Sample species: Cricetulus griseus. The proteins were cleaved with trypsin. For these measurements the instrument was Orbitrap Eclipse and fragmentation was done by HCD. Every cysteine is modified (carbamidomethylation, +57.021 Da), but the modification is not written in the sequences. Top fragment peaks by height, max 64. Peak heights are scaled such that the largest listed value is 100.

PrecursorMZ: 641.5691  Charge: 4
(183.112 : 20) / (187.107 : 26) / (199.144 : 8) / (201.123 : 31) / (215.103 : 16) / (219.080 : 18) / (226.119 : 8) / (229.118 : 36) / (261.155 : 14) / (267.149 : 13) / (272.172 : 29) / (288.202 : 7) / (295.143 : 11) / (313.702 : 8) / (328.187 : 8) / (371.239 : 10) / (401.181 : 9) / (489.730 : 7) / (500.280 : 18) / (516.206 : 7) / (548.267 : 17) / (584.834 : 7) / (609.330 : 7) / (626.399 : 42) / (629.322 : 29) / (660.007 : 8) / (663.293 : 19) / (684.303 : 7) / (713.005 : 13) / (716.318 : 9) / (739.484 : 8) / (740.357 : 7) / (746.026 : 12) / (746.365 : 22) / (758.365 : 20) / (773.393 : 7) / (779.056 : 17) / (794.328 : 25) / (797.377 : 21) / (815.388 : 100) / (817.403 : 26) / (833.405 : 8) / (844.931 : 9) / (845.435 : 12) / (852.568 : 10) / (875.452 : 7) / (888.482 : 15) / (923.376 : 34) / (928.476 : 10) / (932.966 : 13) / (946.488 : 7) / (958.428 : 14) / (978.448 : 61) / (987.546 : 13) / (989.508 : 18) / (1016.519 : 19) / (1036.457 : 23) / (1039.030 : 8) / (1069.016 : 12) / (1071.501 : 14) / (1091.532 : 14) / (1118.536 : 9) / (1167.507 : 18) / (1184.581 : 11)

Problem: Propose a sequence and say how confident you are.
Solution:
  LDVVDQEKIDKLMIEMDGTENK (prob. 0.99)

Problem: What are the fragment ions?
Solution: 201.123 -> a2 | 229.118 -> b2 | 261.155 -> y2 | 328.187 -> b3 | 548.267 -> y5 | 663.293 -> y6 | 713.005 -> y18³⁺ | 746.026 -> y19³⁺ | 746.365 -> y19³⁺+i | 779.056 -> y20³⁺ | 794.328 -> y7 | 817.403 -> y21³⁺ | 923.376 -> y8 | 1036.457 -> y9 | 1069.016 -> y18²⁺ | 1118.536 -> y19²⁺ | 1167.507 -> y10
Likely interfering peptide: EGPYSISVLYGEEEVPR (3+), giving 272.172 -> y2 | 371.239 -> y3 | 500.280 -> y4 | 629.322 -> y5 | 758.365 -> y6 | 815.388 -> y7 | 833.405 -> b8 | 946.488 -> b9 | 978.448 -> y8 | 1091.532 -> y9